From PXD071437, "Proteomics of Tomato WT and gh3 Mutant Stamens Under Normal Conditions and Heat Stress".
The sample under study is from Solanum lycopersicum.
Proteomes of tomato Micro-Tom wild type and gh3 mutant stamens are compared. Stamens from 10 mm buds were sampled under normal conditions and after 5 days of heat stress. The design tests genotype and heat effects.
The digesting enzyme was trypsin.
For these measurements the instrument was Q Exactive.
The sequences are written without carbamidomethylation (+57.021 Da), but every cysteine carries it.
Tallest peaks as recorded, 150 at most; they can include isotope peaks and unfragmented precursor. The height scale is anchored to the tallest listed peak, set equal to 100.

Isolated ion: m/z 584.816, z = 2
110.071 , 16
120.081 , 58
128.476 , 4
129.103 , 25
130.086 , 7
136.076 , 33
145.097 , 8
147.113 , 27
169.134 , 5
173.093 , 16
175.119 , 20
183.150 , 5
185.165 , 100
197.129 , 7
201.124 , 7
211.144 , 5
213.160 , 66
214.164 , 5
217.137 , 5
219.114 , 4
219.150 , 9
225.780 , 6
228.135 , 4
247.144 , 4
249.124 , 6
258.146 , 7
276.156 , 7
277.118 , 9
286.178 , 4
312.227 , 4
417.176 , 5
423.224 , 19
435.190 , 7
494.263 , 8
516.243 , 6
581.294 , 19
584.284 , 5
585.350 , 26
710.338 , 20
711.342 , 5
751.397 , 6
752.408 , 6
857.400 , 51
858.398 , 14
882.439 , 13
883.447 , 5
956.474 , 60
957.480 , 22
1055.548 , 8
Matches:
1) IVVFESAFEK | 99%
Mods: none
Elemental formula: C56H85N11O16
Theoretical neutral mass: 1167.6176 Da
Cleavages seen: 9 of 9
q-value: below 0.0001
Species: Solanum lycopersicum
Observed mass: 1167.617 Da
Order not shown by the fragments: none
Ion assignments:
m/z 120.081: imm F
m/z 129.103: y1-H2O
m/z 130.086: y1-NH3
m/z 147.113: y1
m/z 185.165: a2
m/z 213.160: b2
m/z 214.164: b2 13C
m/z 219.114: int. AF
m/z 219.150: int. VF-CO
m/z 247.144: int. VF
m/z 249.124: int. FE-CO
m/z 258.146: y2-H2O
m/z 276.156: y2
m/z 277.118: int. FE
m/z 312.227: b3
m/z 423.224: y3
m/z 435.190: int. FESA
m/z 494.263: y4
m/z 581.294: y5
m/z 710.338: y6
m/z 711.342: y6 13C
m/z 857.400: y7
m/z 858.398: y7 13C
m/z 956.474: y8
m/z 957.480: y8 13C
m/z 1055.548: y9